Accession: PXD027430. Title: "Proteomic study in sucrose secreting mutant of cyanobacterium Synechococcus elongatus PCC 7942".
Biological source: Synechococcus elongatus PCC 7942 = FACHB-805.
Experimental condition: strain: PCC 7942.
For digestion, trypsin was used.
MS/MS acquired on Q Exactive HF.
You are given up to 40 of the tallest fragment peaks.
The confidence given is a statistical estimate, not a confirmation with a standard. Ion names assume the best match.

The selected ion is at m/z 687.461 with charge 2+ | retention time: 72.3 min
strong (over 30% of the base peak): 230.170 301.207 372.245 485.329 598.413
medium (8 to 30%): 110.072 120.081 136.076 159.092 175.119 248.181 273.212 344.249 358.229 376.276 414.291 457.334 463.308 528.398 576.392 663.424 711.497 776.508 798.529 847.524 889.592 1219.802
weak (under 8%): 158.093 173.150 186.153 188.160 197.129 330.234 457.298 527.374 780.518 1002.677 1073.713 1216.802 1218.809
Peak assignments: 376.276: y1, 463.308: y2, 576.392: y3, 663.424: y4, 776.508: y5, 889.592: y6, 1002.677: y7, 1073.713: y8, 301.207: b1, 372.245: b2, 485.329: b3, 598.413: b4, 711.497: b5, 798.529: b6, 780.518: b6-H2O, 273.212: a1, 344.249: a2, 457.334: a3, 230.170: intact tag
Proposed sequence: [TMT6plex]-AAILLSLSK[TMT6plex]
P(correct): 0.99
Modified residues: a TMT 6/10/11-plex tag on the N-terminus and a TMT 6/10/11-plex tag on K9
Elemental formula: C58[13C]8H118N12[15N]2O16
Explained intensity: 68%
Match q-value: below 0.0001
Observed mass: 1372.907 Da